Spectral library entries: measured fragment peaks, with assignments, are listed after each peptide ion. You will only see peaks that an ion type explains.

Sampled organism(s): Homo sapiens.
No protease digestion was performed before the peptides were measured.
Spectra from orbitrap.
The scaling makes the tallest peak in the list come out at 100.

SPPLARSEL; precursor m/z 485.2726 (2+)
70.066,28 [imm P]  84.045,2 [imm E-H2O]  86.097,11 [imm L/I]  102.055,2 [imm E]  132.101,3 [y(1)]
157.097,45 [a(2)]  183.149,2 [internal PL-CO]  185.092,17 [b(2)]  211.144,1 [internal PL]  282.145,2 [b(3)]
438.280,1 [internal PLAR]  575.314,8 [y(5)]  654.356,3 [internal PLARSE]  688.399,10 [y(6)]  768.426,2 [y(7)-NH3]
785.449,100 [y(7)]  838.442,1 [b(8)]  882.500,21 [y(8)]
ID confidence: 0.98

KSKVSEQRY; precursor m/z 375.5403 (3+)
84.044,2 [imm E-H2O]  84.081,100 [imm K-NH3]  102.056,3 [imm E]  136.076,8 [imm Y]  182.081,2 [y(1)]
199.108,3 [b(2)-NH3]  213.639,1 [b(4)-NH3++]  216.134,16 [b(2)]  297.192,5 [internal SKV-H2O]  315.202,6 [internal SKV]
327.204,2 [b(3)-NH3]  338.180,4 [y(2)]  449.214,4 [y(3)-NH3]  455.239,4 [y(7)++]  466.240,23 [y(3)]
577.276,2 [y(4)-H2O]  595.283,9 [y(4)]  664.301,7 [y(5)-H2O]  682.315,38 [y(5)]  781.384,31 [y(6)]
926.508,4 [b(8)-NH3]  978.504,8 [y(8)-H2O]  996.505,24 [y(8)]
ID confidence: 0.99

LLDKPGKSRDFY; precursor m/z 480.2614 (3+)
120.081,11 [imm F]  136.076,12 [imm Y]  182.081,4 [y(1)]  199.181,16 [a(2)]  641.340,3 [internal PGKSRD]
687.307,5 [y(5)]  872.421,10 [y(7)]  952.456,3 [y(8)-NH3]  969.482,100 [y(8)]  1097.573,24 [y(9)]
1194.596,3 [y(10)-H2O]  1212.595,24 [y(10)]  1325.689,33 [y(11)]
ID confidence: 0.99

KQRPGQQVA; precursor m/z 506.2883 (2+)
70.065,5 [imm P]  72.082,23 [imm V]  84.045,3 [imm Q-NH3]  84.081,36 [imm K-NH3]  90.055,4 [y(1)]
101.071,9 [imm Q]  101.107,3 [a(1)]  112.087,2 [imm R-NH3]  189.123,9 [y(2)]  239.150,2 [b(2)-H2O]
240.134,3 [b(2)-NH3]  257.161,2 [b(2)]  283.139,4 [internal PGQ]  299.172,4 [y(3)-H2O]  339.689,4 [b(6)-NH3++]
396.236,3 [b(3)-NH3]  403.226,4 [b(7)-H2O++]  411.197,4 [internal PGQQ]  413.263,16 [b(3)]  452.758,2 [b(8)-H2O++]
510.268,4 [internal PGQQV]  599.312,6 [y(6)]  678.361,6 [b(6)-NH3]  695.392,34 [b(6)]  738.391,3 [y(7)-NH3]
755.415,13 [y(7)]  795.461,19 [a(7)]  806.426,65 [b(7)-NH3]  823.451,94 [b(7)]  866.450,8 [y(8)-NH3]
883.471,21 [y(8)]  894.525,73 [a(8)]  905.496,23 [b(8)-NH3]  922.518,46 [b(8)]  1011.567,100 [prec]
ID confidence: 0.99